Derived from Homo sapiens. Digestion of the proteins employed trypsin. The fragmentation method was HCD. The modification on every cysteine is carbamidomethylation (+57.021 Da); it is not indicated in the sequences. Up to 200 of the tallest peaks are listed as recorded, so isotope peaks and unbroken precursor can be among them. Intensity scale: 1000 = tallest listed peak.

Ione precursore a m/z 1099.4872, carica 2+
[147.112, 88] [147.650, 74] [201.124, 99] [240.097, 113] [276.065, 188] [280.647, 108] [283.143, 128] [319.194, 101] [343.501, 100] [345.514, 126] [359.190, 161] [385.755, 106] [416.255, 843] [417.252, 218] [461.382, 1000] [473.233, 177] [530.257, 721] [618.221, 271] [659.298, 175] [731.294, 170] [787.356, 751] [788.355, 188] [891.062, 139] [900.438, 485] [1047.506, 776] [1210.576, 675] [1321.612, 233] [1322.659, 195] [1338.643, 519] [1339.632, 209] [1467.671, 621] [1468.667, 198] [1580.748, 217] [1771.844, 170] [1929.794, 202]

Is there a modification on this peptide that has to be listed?
Yes; deamidation on Q13.

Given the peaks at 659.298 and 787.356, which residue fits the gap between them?
gap=128.058; residue=glutamine (Q); residue mass=128.059

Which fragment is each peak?
1047.506 -> y10, 787.356 -> y8, 530.257 -> y6, 1210.576 -> y11, 1467.671 -> y13, 1338.643 -> y12, 900.438 -> y9, 618.221 -> b5, 1321.612 -> y12-NH3, 1580.748 -> y14, 1468.667 -> y13 isotope, 276.065 -> int(DC), 788.355 -> y8 isotope, 473.233 -> y5, 659.298 -> y7, 731.294 -> b6, 359.190 -> y3, 201.124 -> a2, 147.112 -> y1

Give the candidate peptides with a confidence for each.
IDCDNLEQYFIQQ[Deamidated]GGGPDK (0.98)

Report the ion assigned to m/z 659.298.
Identity of m/z 659.298: y7 - the last 7 residues (QGGGPDK), charge 1+.